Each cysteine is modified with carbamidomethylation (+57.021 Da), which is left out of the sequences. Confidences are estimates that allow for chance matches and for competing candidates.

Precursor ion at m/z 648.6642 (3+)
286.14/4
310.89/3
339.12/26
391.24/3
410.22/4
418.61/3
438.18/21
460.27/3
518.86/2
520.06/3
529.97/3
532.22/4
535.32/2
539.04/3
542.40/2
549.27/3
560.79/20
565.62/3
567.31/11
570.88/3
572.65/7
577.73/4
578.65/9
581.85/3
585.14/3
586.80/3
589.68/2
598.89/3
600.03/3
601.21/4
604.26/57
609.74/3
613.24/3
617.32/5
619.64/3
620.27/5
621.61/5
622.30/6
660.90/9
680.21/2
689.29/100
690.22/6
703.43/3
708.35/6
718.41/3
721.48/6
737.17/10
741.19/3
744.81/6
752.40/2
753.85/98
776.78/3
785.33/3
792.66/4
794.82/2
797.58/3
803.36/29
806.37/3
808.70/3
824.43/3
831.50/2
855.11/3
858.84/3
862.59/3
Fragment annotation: y6 = 708.35; y10^2 = 560.79; y11^2 +S = 604.26; y12^2 +L = 660.90; y13^2 +G = 689.29; y14^2 +E = 753.85; y15^2 +V = 803.36; y16^3 +Q = 578.65; b3 +[Gln->pyro-Glu]-QVQ = 339.12; b4 +V = 438.18; b5 +E = 567.31; b7 +GL = 737.17; b8 +S = 824.43
Best hit: [Gln->pyro-Glu]-QVQVEGLSGNIKFDQNGK
P(correct): 0.99
Modified residues: cyclisation to pyroglutamate on the N-terminus; Chemical formula: C84H134N24O29; Precursor mass error: -2.1 ppm; Explained intensity: 70%; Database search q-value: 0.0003; Precursor neutral mass: 1942.971 Da

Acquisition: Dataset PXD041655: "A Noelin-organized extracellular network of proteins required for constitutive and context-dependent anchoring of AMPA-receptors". Organisms in this study: Mus musculus and Rattus norvegicus. Conditions of this sample: method: Orbitrap Elite, nanoLC-MS/MS, CID top-10, positive; genotype: Noelin-1/2/3 triple knockout; treatment: affinity purification with anti-GluA1-4 antibody mix. Digestion was done with trypsin. The method of fragmentation was CID. Fragment tolerance: 0.5 m/z.